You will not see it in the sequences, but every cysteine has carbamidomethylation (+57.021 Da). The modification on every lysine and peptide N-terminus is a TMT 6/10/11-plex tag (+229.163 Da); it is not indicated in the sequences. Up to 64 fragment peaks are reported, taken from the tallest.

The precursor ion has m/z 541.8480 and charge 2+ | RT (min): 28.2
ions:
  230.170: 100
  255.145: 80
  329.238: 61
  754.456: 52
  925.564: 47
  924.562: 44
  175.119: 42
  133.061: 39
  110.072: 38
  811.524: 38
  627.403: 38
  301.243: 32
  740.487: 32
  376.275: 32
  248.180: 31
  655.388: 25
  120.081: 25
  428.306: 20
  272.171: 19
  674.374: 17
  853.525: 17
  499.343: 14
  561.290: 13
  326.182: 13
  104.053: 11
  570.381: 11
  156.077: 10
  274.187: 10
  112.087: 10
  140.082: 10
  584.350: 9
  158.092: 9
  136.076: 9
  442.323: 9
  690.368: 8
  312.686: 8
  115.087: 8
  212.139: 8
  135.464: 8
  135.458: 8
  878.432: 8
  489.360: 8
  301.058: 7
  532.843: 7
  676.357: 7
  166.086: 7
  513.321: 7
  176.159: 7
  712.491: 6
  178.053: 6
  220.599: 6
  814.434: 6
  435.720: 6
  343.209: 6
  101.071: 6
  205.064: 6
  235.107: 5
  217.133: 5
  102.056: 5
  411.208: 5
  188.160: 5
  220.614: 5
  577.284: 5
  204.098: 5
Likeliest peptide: VVAAGLAPR, confident, 99%
Cleavages seen: 8 of 8 | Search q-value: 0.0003 | Species: Oceanidesulfovibrio marinus | Cleavage: one end was not made by the enzyme
Interpreted peaks:
R-NH3 immonium 112.087
y1-NH3 158.092
y1 175.119
cleaved tag 230.170
y2-NH3 255.145
y2 272.171
a1 301.243
y3-NH3 326.182
b1 329.238
y3 343.209
b2 428.306
b3 499.343
prec-H2O++ 532.843
b4 570.381
y6 584.350
b5 627.403
y7 655.388
a6 712.491
b6 740.487
y8 754.456
b7 811.524

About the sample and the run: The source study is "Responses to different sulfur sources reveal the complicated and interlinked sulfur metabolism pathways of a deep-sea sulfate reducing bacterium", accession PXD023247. The sample is from Oceanidesulfovibrio marinus. The sample: run type: fraction series; strain: CS1; material: cells. The sample was digested using trypsin. Note that the data were acquired on Q Exactive Plus with HCD fragmentation.